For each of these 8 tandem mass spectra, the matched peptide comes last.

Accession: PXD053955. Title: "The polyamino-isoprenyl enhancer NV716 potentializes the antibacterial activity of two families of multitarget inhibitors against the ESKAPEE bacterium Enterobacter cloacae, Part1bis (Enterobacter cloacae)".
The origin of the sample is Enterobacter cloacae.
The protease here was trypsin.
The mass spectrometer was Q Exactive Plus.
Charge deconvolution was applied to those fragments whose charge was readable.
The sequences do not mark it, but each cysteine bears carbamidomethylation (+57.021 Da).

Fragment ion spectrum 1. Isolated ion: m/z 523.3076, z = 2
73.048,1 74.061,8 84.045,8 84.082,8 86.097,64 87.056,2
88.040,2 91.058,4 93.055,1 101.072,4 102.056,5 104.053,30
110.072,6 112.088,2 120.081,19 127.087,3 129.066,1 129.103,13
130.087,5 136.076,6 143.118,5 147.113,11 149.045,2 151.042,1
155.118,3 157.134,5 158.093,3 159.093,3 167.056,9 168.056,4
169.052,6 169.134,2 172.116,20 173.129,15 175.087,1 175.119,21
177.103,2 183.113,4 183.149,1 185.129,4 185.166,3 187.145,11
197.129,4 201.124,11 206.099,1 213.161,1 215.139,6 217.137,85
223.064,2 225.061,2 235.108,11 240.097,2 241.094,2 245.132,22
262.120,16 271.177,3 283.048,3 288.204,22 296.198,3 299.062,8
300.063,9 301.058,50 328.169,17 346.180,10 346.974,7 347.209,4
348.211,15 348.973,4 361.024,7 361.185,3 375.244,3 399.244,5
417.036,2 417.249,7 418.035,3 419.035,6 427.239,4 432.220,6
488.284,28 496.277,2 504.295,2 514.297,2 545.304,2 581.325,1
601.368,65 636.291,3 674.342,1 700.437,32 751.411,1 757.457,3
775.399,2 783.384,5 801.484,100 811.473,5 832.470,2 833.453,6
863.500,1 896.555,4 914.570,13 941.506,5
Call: MLTVIAEIR
Match confidence: near certain
Mods: none | Matched intensity: 63% | Observed mass: 1044.601 Da
Fragment matches:
Imm-T 74.061
Imm-E-H2O 84.045
Imm-L/I 86.097
Imm-E 102.056
Imm-M 104.053
Imm-R-NH3 112.088
int IA-CO 157.134
y1-NH3 158.093
int TV-CO 173.129
y1 175.119
int TV-H2O 183.113
int IA 185.129
int VI-CO 185.166
int LT-CO 187.145
int LT-H2O 197.129
int TV 201.124
int VI 213.161
int LT 215.139
a2 217.137
b2 245.132
y2-NH3 271.177
y2 288.204
b3-H2O 328.169
b3 346.180
y3 417.249
b4-H2O 427.239
y4 488.284
y5 601.368
y6 700.437
y7 801.484
y8-H2O 896.555
y8 914.570

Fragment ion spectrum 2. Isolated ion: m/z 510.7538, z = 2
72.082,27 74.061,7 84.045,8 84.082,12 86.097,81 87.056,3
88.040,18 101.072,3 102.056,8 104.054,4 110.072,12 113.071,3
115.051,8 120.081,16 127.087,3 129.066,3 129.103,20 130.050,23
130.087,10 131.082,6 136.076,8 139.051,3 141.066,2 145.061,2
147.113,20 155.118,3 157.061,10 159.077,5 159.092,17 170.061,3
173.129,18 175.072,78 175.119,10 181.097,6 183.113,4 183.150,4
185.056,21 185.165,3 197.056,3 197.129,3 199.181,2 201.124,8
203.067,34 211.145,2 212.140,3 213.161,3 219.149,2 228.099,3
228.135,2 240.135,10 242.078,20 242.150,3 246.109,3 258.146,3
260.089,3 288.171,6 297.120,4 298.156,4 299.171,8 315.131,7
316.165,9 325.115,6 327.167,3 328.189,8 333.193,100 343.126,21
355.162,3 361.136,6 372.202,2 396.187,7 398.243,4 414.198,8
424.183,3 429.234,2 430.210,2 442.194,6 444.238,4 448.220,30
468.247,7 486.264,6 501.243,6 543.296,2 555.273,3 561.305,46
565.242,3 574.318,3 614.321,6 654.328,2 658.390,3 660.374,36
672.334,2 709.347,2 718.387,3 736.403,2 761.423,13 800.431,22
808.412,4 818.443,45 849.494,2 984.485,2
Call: DSGTVLDWK
Match confidence: near certain
Mods: none | Matched intensity: 74% | Observed mass: 1019.493 Da
Fragment matches:
Imm-V 72.082
Imm-T 74.061
Imm-K-NH3 84.082
Imm-L/I 86.097
a1 88.040
y1-H2O 129.103
y1-NH3 130.087
int GT-CO 131.082
int GT-H2O 141.066
int SG 145.061
y1 147.113
int GT 159.077
Imm-W 159.092
int TV-CO 173.129
a2 175.072
int TV-H2O 183.113
b2-H2O 185.056
int VL-CO 185.165
int TV 201.124
b2 203.067
int VL 213.161
int SGT-H2O 228.099
int GTV-H2O 240.135
b3-H2O 242.078
int SGT 246.109
int GTV 258.146
b3 260.089
y2-NH3 316.165
int VLD 328.189
y2 333.193
b4-H2O 343.126
b4 361.136
int TVLD 429.234
y3-H2O 430.210
b5-H2O 442.194
y8-H2O++ 444.238
y3 448.220
y4-H2O 543.296
b6-H2O 555.273
y4 561.305
y5 660.374
y6 761.423
y7-H2O 800.431
y7 818.443

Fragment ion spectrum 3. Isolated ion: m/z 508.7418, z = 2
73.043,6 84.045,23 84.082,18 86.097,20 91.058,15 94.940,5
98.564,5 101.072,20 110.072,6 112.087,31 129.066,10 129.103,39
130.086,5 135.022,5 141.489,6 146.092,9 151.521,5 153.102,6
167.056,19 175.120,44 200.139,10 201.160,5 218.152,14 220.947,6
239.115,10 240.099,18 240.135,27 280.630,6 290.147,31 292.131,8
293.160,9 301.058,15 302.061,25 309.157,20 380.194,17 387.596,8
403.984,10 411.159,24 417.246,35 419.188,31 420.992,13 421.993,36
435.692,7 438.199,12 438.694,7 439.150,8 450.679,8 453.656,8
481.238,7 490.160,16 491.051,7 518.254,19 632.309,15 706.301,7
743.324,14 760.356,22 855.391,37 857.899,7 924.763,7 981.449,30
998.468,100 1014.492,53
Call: QQQNVEDR
Match confidence: near certain
Mods: none | Matched intensity: 26% | Observed mass: 1015.469 Da
Fragment matches:
Imm-E-H2O 84.045
a1 101.072
Imm-R-NH3 112.087
y1 175.120
b2-H2O 239.115
b2-NH3 240.099
y2 290.147
y3 419.188
y4 518.254
y5 632.309
y6-NH3 743.324
y6 760.356

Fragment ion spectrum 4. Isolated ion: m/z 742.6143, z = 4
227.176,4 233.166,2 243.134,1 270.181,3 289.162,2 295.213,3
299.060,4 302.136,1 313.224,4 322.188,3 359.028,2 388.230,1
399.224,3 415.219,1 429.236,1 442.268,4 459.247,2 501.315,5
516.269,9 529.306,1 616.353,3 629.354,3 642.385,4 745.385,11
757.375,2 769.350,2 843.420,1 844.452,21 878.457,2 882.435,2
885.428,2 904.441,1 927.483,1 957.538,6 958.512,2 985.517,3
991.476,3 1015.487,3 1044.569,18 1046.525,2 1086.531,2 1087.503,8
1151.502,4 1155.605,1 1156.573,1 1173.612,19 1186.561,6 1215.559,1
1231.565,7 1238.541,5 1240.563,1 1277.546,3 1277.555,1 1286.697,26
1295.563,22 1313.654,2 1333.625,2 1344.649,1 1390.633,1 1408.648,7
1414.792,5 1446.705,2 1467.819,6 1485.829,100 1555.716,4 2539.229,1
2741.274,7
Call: LLSDVQGDKIDEVFIGSCM[Oxidation]TNIGHFR
Match confidence: near certain
Mods: oxidation on M19 | Matched intensity: 24% | Observed mass: 2966.428 Da
Fragment matches:
b2 227.176
int SDV 302.136
y2 322.188
int LSDV 415.219
b4 429.236
y3 459.247
y4 516.269
y5 629.354
y13-H2O++ 769.350
y8-CH4SO 927.483
y8 991.476
y9 1151.502
y11-CH4SO 1231.565
y10 1238.541
y11-H2O 1277.555
y11 1295.563
b12 1313.654
y12-CH4SO 1344.649
y12-H2O 1390.633
y12 1408.648
y13 1555.716
y22 2539.229
y24 2741.274

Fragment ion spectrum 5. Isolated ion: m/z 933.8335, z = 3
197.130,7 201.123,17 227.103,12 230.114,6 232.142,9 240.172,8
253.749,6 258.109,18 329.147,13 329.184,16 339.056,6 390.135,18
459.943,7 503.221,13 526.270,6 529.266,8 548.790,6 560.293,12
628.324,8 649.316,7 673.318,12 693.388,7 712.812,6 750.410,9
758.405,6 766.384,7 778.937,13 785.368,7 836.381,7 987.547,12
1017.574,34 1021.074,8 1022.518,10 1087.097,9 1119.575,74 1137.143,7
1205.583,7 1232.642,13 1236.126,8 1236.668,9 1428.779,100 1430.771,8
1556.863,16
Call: SLQEAVMEEIIKPVLPTEWLSSATK
Match confidence: very likely
Mods: none | Matched intensity: 62% | Source protein: S-adenosylmethionine synthase (metK, A0AAW6NSW4) | Observed mass: 2798.479 Da
Fragment matches:
int PV 197.130
b2 201.123
int QE-CO 230.114
int QE 258.109
int QEA 329.147
b3 329.184
int MEE 390.135
int MEEI 503.221
b5 529.266
y10++ 560.293
b6 628.324
y14++ 778.937
y18++ 1021.074
y9 1022.518
y10 1119.575
y11 1232.642
y13 1428.779
y14 1556.863

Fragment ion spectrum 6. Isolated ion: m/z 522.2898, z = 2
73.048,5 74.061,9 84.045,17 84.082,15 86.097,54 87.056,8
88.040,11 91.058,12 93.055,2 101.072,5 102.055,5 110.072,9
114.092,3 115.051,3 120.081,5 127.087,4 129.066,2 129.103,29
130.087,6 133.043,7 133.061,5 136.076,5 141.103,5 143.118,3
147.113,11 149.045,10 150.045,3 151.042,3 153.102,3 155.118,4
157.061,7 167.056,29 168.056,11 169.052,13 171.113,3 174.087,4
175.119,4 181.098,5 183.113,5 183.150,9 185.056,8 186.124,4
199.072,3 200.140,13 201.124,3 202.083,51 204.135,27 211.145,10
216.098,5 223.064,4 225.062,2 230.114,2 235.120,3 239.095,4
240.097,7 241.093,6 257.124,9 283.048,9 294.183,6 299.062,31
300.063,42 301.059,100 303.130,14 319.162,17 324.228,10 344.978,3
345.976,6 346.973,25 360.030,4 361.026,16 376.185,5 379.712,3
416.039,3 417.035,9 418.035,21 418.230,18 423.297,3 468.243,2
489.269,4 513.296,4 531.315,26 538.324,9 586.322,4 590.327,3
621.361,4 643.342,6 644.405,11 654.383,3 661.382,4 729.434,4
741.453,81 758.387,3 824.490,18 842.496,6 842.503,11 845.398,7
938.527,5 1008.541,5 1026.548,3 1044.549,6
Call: SNTPIIVDGK
Match confidence: near certain
Mods: none | Matched intensity: 42% | Source protein: Glucose-6-phosphate isomerase (pgi, A0A0M9IGD9) | Observed mass: 1042.565 Da
Fragment matches:
Imm-T 74.061
Imm-K-NH3 84.082
Imm-L/I 86.097
Imm-N 87.056
Imm-D 88.040
y1-H2O 129.103
y1-NH3 130.087
y1 147.113
a2 174.087
b2-NH3 185.056
y2-H2O 186.124
b2 202.083
y2 204.135
b3 303.130
y3 319.162
int PII 324.228
y4 418.230
int PIIV 423.297
y5 531.315
int PIIVD 538.324
y6 644.405
y7 741.453
y8-H2O 824.490
y8 842.496
y9-H2O 938.527

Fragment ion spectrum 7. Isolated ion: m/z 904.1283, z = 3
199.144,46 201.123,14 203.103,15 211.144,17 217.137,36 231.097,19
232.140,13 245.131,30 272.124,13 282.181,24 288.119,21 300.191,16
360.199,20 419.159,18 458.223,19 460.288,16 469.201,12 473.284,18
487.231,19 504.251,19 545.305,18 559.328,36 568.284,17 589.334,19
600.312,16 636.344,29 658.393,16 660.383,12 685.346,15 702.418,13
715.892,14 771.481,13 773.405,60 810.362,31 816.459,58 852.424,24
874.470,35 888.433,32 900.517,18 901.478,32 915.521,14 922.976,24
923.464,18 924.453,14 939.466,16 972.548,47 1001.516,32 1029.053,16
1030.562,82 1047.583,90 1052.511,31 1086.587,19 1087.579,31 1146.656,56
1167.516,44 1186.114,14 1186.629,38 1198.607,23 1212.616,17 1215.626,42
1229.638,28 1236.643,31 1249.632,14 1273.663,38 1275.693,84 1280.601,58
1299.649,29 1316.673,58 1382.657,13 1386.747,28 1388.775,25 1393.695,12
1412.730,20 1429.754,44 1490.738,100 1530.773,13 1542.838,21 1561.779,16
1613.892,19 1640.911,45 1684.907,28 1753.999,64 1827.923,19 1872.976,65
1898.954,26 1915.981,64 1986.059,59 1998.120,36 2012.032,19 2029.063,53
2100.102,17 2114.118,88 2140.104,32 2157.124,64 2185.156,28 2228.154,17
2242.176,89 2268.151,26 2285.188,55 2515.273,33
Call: DKYAQFVSLQSDLENGVNLEATIR
Match confidence: very likely
Mods: none | Matched intensity: 11% | Observed mass: 2709.363 Da
Fragment matches:
y4 460.288
y5 589.334
y6 702.418
y7 816.459
b7 852.424
y8 915.521
b8 939.466
y9 972.548
b19-H2O++ 1052.511
y10 1086.587
y11-NH3 1198.607
y11 1215.626
b11-H2O 1249.632
b12 1382.657
y14 1530.773

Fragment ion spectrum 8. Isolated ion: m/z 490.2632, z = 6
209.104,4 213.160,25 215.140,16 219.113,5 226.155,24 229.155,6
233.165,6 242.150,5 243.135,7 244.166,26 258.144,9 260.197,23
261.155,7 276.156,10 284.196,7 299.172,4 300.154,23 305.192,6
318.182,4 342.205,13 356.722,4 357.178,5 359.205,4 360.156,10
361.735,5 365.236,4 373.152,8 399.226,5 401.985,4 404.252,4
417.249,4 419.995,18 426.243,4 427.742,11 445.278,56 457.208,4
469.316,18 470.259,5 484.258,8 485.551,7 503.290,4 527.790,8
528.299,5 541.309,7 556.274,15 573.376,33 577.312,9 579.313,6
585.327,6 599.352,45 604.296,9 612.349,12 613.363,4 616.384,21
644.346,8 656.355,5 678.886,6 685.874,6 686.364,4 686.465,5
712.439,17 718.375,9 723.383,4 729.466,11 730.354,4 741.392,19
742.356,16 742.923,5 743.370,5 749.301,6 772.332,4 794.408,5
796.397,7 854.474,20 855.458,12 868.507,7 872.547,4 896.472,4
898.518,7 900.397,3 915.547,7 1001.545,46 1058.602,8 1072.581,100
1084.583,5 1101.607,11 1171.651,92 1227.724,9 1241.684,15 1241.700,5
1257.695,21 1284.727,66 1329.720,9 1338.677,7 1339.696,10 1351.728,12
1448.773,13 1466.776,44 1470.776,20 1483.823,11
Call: VLEITGPHSYEQVLEHVHHYVPKPK
Match confidence: near certain
Mods: none | Matched intensity: 17% | Source protein: Ribosomal protein uS12 methylthiotransferase RimO (rimO, A0AAW6S2L1) | Observed mass: 2935.536 Da
Fragment matches:
b2 213.160
y2-H2O 226.155
y2 244.166
b3 342.205
y7-NH3++ 426.243
y4 469.316
y8++ 503.290
y13+++ 528.299
b6 613.363
y11++ 685.874
b13-H2O++ 718.375
y20+++ 794.408
y7 868.507
y10 1241.684
b23-NH3++ 1338.677
y12-NH3 1466.776
y12 1483.823